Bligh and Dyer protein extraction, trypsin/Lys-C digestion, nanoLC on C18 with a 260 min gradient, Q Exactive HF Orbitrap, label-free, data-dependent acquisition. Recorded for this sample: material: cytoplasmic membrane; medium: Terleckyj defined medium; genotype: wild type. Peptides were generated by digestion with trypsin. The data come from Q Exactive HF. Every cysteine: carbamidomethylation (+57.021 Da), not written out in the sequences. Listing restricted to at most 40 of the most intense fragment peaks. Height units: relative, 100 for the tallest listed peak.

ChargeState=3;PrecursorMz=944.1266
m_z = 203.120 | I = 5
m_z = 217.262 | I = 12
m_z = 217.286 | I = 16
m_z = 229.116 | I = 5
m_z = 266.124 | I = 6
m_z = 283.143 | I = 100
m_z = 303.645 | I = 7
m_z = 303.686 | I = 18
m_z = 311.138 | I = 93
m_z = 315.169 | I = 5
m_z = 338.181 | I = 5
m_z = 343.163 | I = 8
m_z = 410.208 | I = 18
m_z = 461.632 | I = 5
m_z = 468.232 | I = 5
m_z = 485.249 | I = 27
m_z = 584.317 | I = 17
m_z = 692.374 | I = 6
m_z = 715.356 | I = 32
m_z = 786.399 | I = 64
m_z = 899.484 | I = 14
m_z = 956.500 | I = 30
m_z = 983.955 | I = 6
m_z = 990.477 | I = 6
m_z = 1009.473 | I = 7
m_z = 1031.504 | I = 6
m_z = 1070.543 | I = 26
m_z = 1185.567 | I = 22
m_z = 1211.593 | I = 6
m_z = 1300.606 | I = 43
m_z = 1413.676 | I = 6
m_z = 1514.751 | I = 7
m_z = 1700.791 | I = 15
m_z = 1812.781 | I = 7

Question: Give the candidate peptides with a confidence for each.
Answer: {"YFVLNDIHQGETIDDNGLAMVFYR": "probable, 90%"}

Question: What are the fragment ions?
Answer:
  338.181 y_2 +YR
  485.249 y_3 +F
  584.317 y_4 +V
  715.356 y_5 +M
  786.399 y_6 +A
  899.484 y_7 +L
  956.500 y_8 +G
  1070.543 y_9 +N
  1185.567 y_10 +D
  1300.606 y_11 +D
  1413.676 y_12 +I
  1700.791 y_15 +GET
  311.138 b_2 +YF
  410.208 b_3 +V
  283.143 a_2
  229.116 internal DI
  266.124 internal HQ
  343.163 internal LND

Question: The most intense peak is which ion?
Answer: Peak m/z 283.143 -> a_2: the first 2 residues (YF), charge 1+, minus CO.

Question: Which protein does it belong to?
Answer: ATP-dependent helicase/deoxyribonuclease subunit B (rexB, A0AAX1K2X4), residues 69 to 92.